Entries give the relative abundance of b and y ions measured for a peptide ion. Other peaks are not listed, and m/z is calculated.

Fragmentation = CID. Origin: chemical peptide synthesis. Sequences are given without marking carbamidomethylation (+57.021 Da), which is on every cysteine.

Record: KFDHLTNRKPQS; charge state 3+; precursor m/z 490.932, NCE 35
234.108/0.010 [y2]
276.171/0.021 [b2]
321.174/0.010 [b5 2+]
331.161/0.094 [y3]
365.204/0.021 [y6 2+]
371.698/0.021 [b6 2+]
391.198/0.094 [b3]
415.728/0.062 [y7 2+]
428.719/0.031 [b7 2+]
459.256/0.062 [y4]
472.270/0.292 [y8 2+]
506.770/0.031 [b8 2+]
528.257/0.062 [b4]
540.799/0.542 [y9 2+]
570.817/0.125 [b9 2+]
598.313/0.531 [y10 2+]
615.357/0.052 [y5]
619.344/0.104 [b10 2+]
641.341/0.031 [b5]
671.847/1.000 [y11 2+]
683.373/0.229 [b11 2+]
729.400/0.031 [y6]
830.448/0.062 [y7]
943.532/0.010 [y8]
1012.532/0.031 [b8]

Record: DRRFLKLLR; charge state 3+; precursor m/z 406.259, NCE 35
175.119/0.216 [y1]
201.147/0.054 [y3 2+]
214.622/0.081 [b3 2+]
265.195/0.054 [y4 2+]
272.135/0.027 [b2]
288.203/0.108 [y2]
344.698/0.054 [b5 2+]
395.271/1.000 [y6 2+]
465.288/0.108 [b7 2+]
473.321/0.081 [y7 2+]
521.830/0.243 [b8 2+]
529.382/0.108 [y4]
642.466/0.027 [y5]

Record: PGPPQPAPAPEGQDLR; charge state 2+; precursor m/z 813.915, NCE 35
288.203/0.090 [y2]
477.246/0.080 [b5]
588.310/0.060 [y5]
645.336/0.070 [b7]
688.352/0.020 [y13 2+]
736.878/1.000 [y14 2+]
742.388/0.010 [b8]
765.389/0.070 [y15 2+]
885.442/0.010 [y8]
982.495/0.160 [y9]
1039.521/0.030 [b11]
1053.532/0.020 [y10]
1150.585/0.290 [y11]
1339.628/0.090 [b14]
1375.696/0.050 [y13]
1452.712/0.010 [b15]

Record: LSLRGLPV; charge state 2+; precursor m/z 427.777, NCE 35
201.123/0.030 [b2]
215.139/0.720 [y2]
369.237/0.250 [b7 2+]
470.309/0.030 [b4]
541.346/0.020 [y5]
640.414/1.000 [b6]
654.430/0.080 [y6]
741.462/0.040 [y7]

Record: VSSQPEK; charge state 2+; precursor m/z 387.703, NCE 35
147.113/0.030 [y1]
187.108/0.310 [b2]
294.653/0.020 [y5 2+]
338.169/0.010 [y6 2+]
373.208/0.190 [y3]
402.198/0.040 [b4]
501.267/0.030 [y4]
588.299/1.000 [y5]
628.294/0.060 [b6]
675.331/0.430 [y6]

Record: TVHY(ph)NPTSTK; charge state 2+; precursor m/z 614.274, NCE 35
248.160/0.010 [y2]
335.193/0.030 [y3]
338.182/0.050 [b3]
436.240/0.020 [y4]
514.216/1.000 [y8 2+]
533.293/0.050 [y5]
563.750/0.030 [y9 2+]
581.212/0.040 [b4]
647.336/0.050 [y6]
695.255/0.040 [b5]
890.366/0.160 [y7]
893.355/0.020 [b7]
1027.424/0.070 [y8]

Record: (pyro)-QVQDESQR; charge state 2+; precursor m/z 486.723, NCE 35
175.119/0.290 [y1]
211.108/0.080 [b2]
260.130/0.010 [y4 2+]
303.178/0.310 [y2]
317.643/0.030 [y5 2+]
339.166/0.590 [b3]
381.672/0.490 [y6 2+]
390.210/0.870 [y3]
431.207/0.060 [y7 2+]
454.193/1.000 [b4]
519.252/0.240 [y4]
583.236/0.610 [b5]
634.279/0.660 [y5]
670.268/0.200 [b6]
762.338/0.010 [y6]
798.326/0.140 [b7]

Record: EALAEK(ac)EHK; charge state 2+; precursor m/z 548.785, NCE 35
201.087/0.270 [b2]
284.172/0.110 [y2]
314.171/0.200 [b3]
356.685/0.050 [y5 2+]
385.208/0.070 [b4]
392.203/0.270 [y6 2+]
413.214/0.100 [y3]
448.745/0.890 [y7 2+]
475.733/0.050 [b8 2+]
484.264/0.410 [y8 2+]
514.251/0.080 [b5]
583.320/0.470 [y4]
684.356/0.030 [b6]
712.362/0.710 [y5]
783.400/1.000 [y6]
813.399/0.080 [b7]
896.484/0.210 [y7]
950.458/0.280 [b8]
967.521/0.010 [y8]

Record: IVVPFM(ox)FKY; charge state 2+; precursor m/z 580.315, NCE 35
182.081/0.020 [y1]
213.160/0.380 [b2]
310.176/0.020 [y2]
312.228/0.260 [b3]
424.704/0.060 [y6 2+]
474.238/0.400 [y7 2+]
489.778/0.050 [b8 2+]
703.385/0.010 [b6]
751.348/0.010 [y5]
848.401/1.000 [y6]
850.453/0.040 [b7]
947.470/0.450 [y7]
978.548/0.040 [b8]

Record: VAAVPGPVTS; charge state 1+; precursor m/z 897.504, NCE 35
403.219/0.020 [y4]
557.293/1.000 [y6]
656.361/0.050 [y7]
691.414/0.040 [b8]
792.461/0.070 [b9]

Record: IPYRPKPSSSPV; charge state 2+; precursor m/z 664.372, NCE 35
211.144/0.020 [b2]
215.139/0.360 [y2]
302.171/0.070 [y3]
374.207/0.010 [b3]
399.721/0.020 [y8 2+]
476.235/0.010 [y5]
477.772/0.030 [y9 2+]
513.790/0.030 [b9 2+]
530.309/0.260 [b4]
557.306/0.320 [b10 2+]
559.304/0.070 [y10 2+]
573.288/0.360 [y6]
605.833/0.210 [b11 2+]
607.830/1.000 [y11 2+]
627.361/0.010 [b5]
755.456/0.560 [b6]
798.436/0.160 [y8]
852.509/0.040 [b7]
939.541/0.050 [b8]
954.537/0.050 [y9]
1026.573/0.110 [b9]
1113.605/0.500 [b10]
1117.600/0.070 [y10]
1214.653/0.040 [y11]

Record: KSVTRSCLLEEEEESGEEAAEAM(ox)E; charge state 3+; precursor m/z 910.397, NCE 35
295.096/0.068 [y2]
330.195/0.023 [b6 2+]
366.133/0.080 [y3]
466.753/0.034 [b8 2+]
495.176/0.023 [y4]
523.295/0.068 [b9 2+]
566.213/0.068 [y5]
572.352/0.023 [b5]
587.816/0.091 [b10 2+]
637.250/0.080 [y6]
652.337/0.091 [b11 2+]
659.383/0.034 [b6]
716.859/0.136 [b12 2+]
766.292/0.102 [y7]
781.380/0.193 [b13 2+]
819.414/0.080 [b7]
845.901/0.227 [b14 2+]
889.417/1.000 [b15 2+]
895.335/0.216 [y8]
917.928/0.011 [b16 2+]
932.498/0.023 [b8]
952.356/0.034 [y9]
982.449/0.216 [b17 2+]
1039.388/0.091 [y10]
1045.582/0.023 [b9]
1046.971/0.250 [b18 2+]
1082.489/0.364 [b19 2+]
1118.008/0.637 [b20 2+]
1157.470/0.034 [y20 2+]
1168.431/0.045 [y11]
1174.625/0.102 [b10]
1182.529/0.819 [b21 2+]
1207.994/0.045 [y21 2+]
1218.048/0.761 [b22 2+]
1257.528/0.011 [y22 2+]
1291.565/0.296 [b23 2+]
1297.474/0.034 [y12]
1301.044/0.409 [y23 2+]
1303.667/0.023 [b11]
1432.710/0.034 [b12]
1561.753/0.011 [b13]
1684.601/0.023 [y15]

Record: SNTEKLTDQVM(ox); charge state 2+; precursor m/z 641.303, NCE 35
202.082/0.030 [b2]
265.122/0.240 [y2]
303.130/0.030 [b3]
393.180/0.090 [y3]
432.173/0.070 [b4]
490.242/0.020 [y8 2+]
508.207/0.410 [y4]
509.246/0.140 [b9 2+]
540.766/0.150 [y9 2+]
558.780/0.200 [b10 2+]
560.267/0.110 [b5]
597.787/0.070 [y10 2+]
609.255/0.440 [y5]
673.352/0.260 [b6]
722.339/0.170 [y6]
774.399/0.540 [b7]
850.434/0.160 [y7]
889.426/0.280 [b8]
979.477/0.100 [y8]
1017.485/0.480 [b9]
1080.524/0.130 [y9]
1116.553/1.000 [b10]

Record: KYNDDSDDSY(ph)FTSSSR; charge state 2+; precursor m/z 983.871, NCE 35
292.166/0.020 [b2]
349.183/0.080 [y3]
406.208/0.050 [b3]
436.215/0.200 [y4]
477.178/0.010 [b8 2+]
520.694/0.020 [b9 2+]
521.235/0.360 [b4]
537.263/0.270 [y5]
636.262/0.430 [b5]
666.243/0.030 [y11 2+]
684.331/0.430 [y6]
715.743/0.010 [b11 2+]
723.294/0.070 [b6]
723.756/0.020 [y12 2+]
766.267/0.010 [b12 2+]
781.270/0.010 [y13 2+]
809.783/0.020 [b13 2+]
838.321/0.480 [b7]
853.299/0.020 [b14 2+]
896.815/0.020 [b15 2+]
919.823/0.220 [y15 2+]
927.361/0.190 [y7]
953.348/0.730 [b8]
1014.393/0.990 [y8]
1040.380/0.050 [b9]
1129.420/0.790 [y9]
1244.447/0.200 [y10]
1283.410/0.110 [b10]
1331.479/1.000 [y11]
1430.478/0.100 [b11]
1446.506/0.700 [y12]
1531.526/0.070 [b12]
1561.533/0.190 [y13]
1618.558/0.050 [b13]
1675.576/0.220 [y14]
1705.590/0.020 [b14]
1792.622/0.030 [b15]
1838.639/0.070 [y15]